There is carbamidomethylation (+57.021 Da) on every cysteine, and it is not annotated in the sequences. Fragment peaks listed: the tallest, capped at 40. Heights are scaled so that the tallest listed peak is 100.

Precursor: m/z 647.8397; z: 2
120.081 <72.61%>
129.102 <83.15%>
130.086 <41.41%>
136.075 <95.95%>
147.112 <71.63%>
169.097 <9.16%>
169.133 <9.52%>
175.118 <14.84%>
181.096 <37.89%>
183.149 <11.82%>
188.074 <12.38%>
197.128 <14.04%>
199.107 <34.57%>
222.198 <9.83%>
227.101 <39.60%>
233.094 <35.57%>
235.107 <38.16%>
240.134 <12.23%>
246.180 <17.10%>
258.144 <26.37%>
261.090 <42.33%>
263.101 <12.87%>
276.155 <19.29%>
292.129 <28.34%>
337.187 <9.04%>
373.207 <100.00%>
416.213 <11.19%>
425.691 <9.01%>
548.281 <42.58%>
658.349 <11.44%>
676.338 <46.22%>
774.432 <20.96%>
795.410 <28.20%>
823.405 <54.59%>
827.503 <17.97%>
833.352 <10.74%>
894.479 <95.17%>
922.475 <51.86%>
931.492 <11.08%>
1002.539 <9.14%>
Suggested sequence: RYLDQFVPEK [0.99]
Formula: C60H91N15O17
Calculated mass: 1293.6717 Da
Precursor error: -5.3 ppm
Matched intensity: 70%
Backbone bonds with an ion: 6 of 9
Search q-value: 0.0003
Species: Mus musculus
Labelled peaks: Imm-F 120.081 | y1-H2O 129.102 | y1-NH3 130.086 | Imm-Y 136.075 | y1 147.112 | VP-CO internal 169.133 | VP internal 197.128 | PE-CO internal 199.107 | PE internal 227.101 | y2-H2O 258.144 | y2 276.155 | y3 373.207 | b4 548.281 | b5 676.338 | a6 795.410 | b6 823.405 | a7 894.479 | b7 922.475

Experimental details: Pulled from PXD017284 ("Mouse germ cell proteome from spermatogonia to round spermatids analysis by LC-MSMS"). The sample material stems from Mus musculus. Sample details: material: male germ cells; fraction: fraction 3. Digested with trypsin. The instrument was Q Exactive HF, and the fragmentation method was HCD.